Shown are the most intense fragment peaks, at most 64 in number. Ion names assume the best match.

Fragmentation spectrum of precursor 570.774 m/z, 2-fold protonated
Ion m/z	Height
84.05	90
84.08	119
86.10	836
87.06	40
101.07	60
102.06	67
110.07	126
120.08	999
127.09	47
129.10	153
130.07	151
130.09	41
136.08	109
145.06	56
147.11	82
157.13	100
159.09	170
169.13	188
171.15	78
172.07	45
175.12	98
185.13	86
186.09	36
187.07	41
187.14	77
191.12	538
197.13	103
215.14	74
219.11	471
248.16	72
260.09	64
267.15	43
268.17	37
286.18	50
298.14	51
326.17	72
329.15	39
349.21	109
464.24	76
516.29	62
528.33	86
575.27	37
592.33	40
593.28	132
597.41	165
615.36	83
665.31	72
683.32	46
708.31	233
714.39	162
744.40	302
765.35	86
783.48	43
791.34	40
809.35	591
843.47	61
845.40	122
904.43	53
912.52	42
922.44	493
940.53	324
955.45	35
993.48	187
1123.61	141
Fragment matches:
- 147.11: y1
- 248.16: y2
- 349.21: y3
- 464.24: y4
- 593.28: y5
- 708.31: y6
- 809.35: y7
- 922.44: y8
- 993.48: y9
- 219.11: b2
- 129.10: y1-H2O
- 130.09: y1-NH3
- 575.27: y5-H2O
- 791.34: y7-H2O
- 904.43: y8-H2O
- 191.12: a2
- 157.13: int(AL-CO)
- 185.13: int(AL)
- 187.14: int(LT-CO)
- 197.13: int(LT-H2O)
- 215.14: int(LT)
- 268.17: int(ALT-H2O)
- 286.18: int(ALT)
- 84.05: imm E-H2O
- 84.08: imm K-NH3
- 86.10: imm L/I
- 102.06: imm E
- 120.08: imm F
Suggested sequence: FALTDEDTTK (confident, 99%)
Molecular formula: C49H77N11O20; Theoretical neutral mass: 1139.5346 Da; Share of listed intensity explained: 64%; Neutral mass: 1139.533 Da

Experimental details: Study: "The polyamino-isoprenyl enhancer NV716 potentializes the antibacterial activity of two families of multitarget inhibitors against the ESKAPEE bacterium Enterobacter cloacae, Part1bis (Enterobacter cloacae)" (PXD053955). The analysed material came from Enterobacter cloacae. Sample conditions: strain: ATCC 23355; material: cell lysate; extract: streptavidin enrichment of click-labelled proteins. Digestion protease: trypsin. The instrument was Q Exactive Plus. The peak lists were processed by MaxQuant, which moves fragments of known charge to their 1+ m/z.